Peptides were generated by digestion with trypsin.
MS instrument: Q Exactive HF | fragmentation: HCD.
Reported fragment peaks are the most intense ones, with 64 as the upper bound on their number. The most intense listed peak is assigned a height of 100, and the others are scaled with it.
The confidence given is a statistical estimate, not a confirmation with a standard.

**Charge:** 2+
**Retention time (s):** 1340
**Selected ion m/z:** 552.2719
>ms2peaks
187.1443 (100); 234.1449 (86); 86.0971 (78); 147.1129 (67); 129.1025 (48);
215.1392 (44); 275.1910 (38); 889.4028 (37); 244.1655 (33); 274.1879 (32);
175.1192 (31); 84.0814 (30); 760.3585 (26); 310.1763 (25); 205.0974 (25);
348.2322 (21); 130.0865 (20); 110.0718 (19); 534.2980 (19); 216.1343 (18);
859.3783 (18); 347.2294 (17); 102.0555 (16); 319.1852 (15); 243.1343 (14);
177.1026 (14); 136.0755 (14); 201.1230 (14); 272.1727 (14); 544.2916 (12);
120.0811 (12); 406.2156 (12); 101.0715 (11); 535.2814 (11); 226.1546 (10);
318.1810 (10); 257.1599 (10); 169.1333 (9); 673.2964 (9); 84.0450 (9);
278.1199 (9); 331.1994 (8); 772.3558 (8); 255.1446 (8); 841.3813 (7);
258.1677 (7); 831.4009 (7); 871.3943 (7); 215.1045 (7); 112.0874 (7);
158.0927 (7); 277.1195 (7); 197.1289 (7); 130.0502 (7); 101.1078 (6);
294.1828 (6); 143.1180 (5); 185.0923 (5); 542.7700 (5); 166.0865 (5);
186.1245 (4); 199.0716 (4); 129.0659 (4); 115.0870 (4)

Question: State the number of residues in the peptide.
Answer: Residue count: 10.

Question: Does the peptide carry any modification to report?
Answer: No modification to report.

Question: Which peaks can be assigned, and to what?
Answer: 175.1192 = y1+, 272.1727 = y2+, 760.3585 = y7+, 889.4028 = y8+, 215.1392 = b2+, 158.0927 = y1-NH3+, 255.1446 = y2-NH3+, 871.3943 = y8-H2O+, 197.1289 = b2-H2O+, 187.1443 = a2+, 84.0450 = imm E-H2O, 86.0971 = imm L/I, 102.0555 = imm E, 112.0874 = imm R-NH3

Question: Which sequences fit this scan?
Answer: TLESESANPR
Confidence: 99%
Runners-up: none close

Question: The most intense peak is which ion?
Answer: The m/z 187.1443 peak is a2+, meaning the first 2 residues (TL), charge 1+, minus CO.

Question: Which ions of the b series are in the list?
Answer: b2.

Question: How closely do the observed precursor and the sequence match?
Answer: The calculated value is m/z 552.2700, and the resulting error is +3.4 ppm.